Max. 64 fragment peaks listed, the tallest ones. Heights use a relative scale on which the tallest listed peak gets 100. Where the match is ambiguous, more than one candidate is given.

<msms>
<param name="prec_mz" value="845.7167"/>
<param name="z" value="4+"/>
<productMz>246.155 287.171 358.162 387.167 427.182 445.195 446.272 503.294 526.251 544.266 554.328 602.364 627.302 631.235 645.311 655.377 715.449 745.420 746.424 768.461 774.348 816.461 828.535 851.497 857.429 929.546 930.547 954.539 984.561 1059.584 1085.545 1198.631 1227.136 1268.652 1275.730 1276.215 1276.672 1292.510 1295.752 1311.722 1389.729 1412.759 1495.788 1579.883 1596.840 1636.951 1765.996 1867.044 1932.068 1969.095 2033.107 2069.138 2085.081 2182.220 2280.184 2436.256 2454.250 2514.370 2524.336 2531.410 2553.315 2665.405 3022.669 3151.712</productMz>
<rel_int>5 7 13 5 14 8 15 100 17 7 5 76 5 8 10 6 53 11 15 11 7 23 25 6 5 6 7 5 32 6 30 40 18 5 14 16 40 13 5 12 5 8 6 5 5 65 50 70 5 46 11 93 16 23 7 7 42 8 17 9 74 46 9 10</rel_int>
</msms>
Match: DLESVTGKPSALLTTTEGQRPVDGVILVGSLAR
Probability: 99%
Molecular formula: C146H251N41O50; Neutral mass: 3378.838 Da; Stretches of unproven order: D1-L2, G7-K8, P9-A11, G18-R20, P21-G24, S30-L31, A32-R33
Interpreted peaks: y2 (246.155); y4 (446.272); y5 (503.294); y6 (602.364); y7 (715.449); y8 (828.535); y13 (1295.752); y16 (1636.951); y17 (1765.996); y18 (1867.044); y19++ (984.561); y20 (2069.138); y21 (2182.220); y25++ (1275.730); y30 (3022.669); y31 (3151.712); b3 (358.162); b4 (445.195); b5 (544.266); b6 (645.311); b11 (1085.545); b12 (1198.631); b13 (1311.722); b14 (1412.759); b20 (2085.081); b24++ (1227.136); b25++ (1276.672); b26 (2665.405); b27++ (1389.729); b4-H2O (427.182); b5-H2O (526.251); b6-H2O (627.302); b15-H2O (1495.788); b16-H2O (1596.840); b24-NH3 (2436.256); internal TGK (287.171)

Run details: organism=Verticillium dahliae JR2. Experimental condition: strain: JR2; material: mycelium; medium: simulated xylem medium; time: 2 days; extract: GFP pull-down eluate. Protease for the digest: trypsin. Instrument: Q Exactive HF. Multiply charged fragments may be listed at their singly charged m/z, since the data were charge-deconvoluted.